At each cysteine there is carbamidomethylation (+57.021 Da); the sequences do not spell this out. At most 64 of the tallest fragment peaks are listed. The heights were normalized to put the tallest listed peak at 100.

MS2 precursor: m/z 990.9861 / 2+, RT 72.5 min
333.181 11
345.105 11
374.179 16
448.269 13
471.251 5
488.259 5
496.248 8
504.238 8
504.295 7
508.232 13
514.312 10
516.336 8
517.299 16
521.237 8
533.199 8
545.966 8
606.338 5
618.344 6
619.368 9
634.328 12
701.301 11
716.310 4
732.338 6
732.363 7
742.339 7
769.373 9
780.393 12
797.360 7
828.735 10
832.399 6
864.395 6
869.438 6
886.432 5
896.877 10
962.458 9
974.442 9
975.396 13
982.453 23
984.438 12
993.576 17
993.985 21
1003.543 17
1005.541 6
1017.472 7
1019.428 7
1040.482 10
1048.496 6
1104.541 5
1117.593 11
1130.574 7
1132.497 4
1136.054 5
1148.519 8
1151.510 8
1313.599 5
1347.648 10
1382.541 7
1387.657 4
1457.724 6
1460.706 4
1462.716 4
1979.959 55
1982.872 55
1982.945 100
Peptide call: MIEFLN(+0.98)DNGISQTAIADK, probability 90%; MIEFLNDN(+0.98)GISQTAIADK, probability 10%
The peaks do not settle the modification site.
Theoretical neutral mass: 1979.9510 Da
Protein: AAA ATPase, central domain protein (Fjoh_3059, A5FFF0)
Precursor neutral mass: 1979.958 Da
Residues the ladder does not order: M1-E3, N6-D7, G9-I10, S11-Q12, A14-I15, A16-K18
Peak assignments (first sequence): 333.18 [y3], 345.11 [internal-N(+0.98)DN], 374.18 [b3], 517.30 [y5], 521.24 [b4], 618.34 [y6], 634.33 [b5], 732.34 [b6-NH3], 864.40 [b7], 982.45 [parent-NH3++], 1003.54 [y10], 1117.59 [y11], 1148.52 [b10], 1347.65 [y13], 1460.71 [y14]

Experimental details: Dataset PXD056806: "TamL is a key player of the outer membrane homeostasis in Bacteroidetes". Taxonomy: Flavobacterium johnsoniae. Conditions of this sample: medium: CYE medium. The proteins were cleaved with trypsin. The instrument in this experiment was timsTOF Pro.